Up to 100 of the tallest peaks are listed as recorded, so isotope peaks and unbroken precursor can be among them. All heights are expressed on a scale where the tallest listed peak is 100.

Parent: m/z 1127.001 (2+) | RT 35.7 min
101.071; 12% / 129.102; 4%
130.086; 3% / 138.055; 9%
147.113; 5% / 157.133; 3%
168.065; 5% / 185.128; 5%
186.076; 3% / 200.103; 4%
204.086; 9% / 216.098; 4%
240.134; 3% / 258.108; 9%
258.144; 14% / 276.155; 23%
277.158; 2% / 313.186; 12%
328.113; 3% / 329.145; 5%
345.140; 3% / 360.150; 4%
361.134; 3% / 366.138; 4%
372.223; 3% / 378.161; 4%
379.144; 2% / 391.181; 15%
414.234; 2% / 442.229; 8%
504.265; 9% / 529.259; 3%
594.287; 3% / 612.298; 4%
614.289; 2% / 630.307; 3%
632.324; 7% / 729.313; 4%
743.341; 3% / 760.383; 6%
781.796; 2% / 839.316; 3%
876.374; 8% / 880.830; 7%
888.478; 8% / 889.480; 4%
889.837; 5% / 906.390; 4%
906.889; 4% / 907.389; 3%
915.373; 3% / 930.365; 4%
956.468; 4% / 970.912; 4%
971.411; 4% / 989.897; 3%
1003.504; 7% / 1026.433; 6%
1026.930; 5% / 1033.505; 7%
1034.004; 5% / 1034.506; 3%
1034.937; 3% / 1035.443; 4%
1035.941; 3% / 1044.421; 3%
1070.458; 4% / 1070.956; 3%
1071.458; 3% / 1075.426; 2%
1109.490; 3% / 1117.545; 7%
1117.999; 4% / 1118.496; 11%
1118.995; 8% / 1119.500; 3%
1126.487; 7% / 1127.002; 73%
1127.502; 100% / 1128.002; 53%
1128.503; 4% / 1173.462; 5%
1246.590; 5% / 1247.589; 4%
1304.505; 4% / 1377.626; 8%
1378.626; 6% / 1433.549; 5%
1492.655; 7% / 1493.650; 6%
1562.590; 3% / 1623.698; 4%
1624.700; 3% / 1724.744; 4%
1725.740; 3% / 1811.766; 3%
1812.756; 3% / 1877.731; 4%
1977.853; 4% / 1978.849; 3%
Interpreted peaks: 147.113 (y1), 276.155 (y2), 391.181 (y3), 504.265 (y4), 632.324 (y5), 760.383 (y6), 888.478 (y7), 1003.504 (y8), 1117.545 (y9), 1246.590 (y10), 1377.626 (y11), 1492.655 (y12), 1623.698 (y13), 1724.744 (y14), 1811.766 (y15), 906.390 (y15²⁺), 970.912 (y16²⁺), 1034.937 (y17²⁺), 1070.458 (y18²⁺), 185.128 (b2), 313.186 (b3), 442.229 (b4), 529.259 (b5), 630.307 (b6), 876.374 (b8), 1977.853 (b17), 129.102 (y1-H2O), 130.086 (y1-NH3), 258.144 (y2-H2O), 1026.433 (y17-NH3²⁺), 612.298 (b6-H2O), 743.341 (b7-H2O), 157.133 (a2), 414.234 (a4), 1117.999 (precursor-H2O²⁺), 1118.496 (precursor-NH3²⁺), 1127.002 (precursor²⁺), 200.103 (internal-AQ), 258.108 (internal-QE), 329.145 (internal-AQE), 345.140 (internal-QES), 101.071 (Q immonium), 277.158 (y2 M+1), 889.480 (y7 M+1), 906.889 (y15²⁺ M+1), 907.389 (y15²⁺ M+2), 971.411 (y16²⁺ M+1), 1026.930 (y17-NH3²⁺ M+1), 1035.443 (y17²⁺ M+1), 1035.941 (y17²⁺ M+2), 1070.956 (y18²⁺ M+1), 1071.458 (y18²⁺ M+2), 1118.995 (precursor-NH3²⁺ M+1), 1119.500 (precursor-NH3²⁺ M+2), 1127.502 (precursor²⁺ M+1), 1128.002 (precursor²⁺ M+2), 1128.503 (precursor²⁺ M+3), 1247.589 (y10 M+1), 1378.626 (y11 M+1), 1493.650 (y12 M+1), 1624.700 (y13 M+1), 1725.740 (y14 M+1), 1812.756 (y15 M+1), 1978.849 (b17 M+1)
Sequences that fit:
- LAQESTMDMENDKQQLDEK	99%
Modifications: none
Cleavages seen: 18 of 18
From protein: Myosin-8 (MYH8, P13535)
Species: Homo sapiens
Measured neutral mass: 2251.987 Da
Order not shown by the fragments: none

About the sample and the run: The sample originates from Homo sapiens. Enzymatic digestion was performed using trypsin. Fragmented using HCD.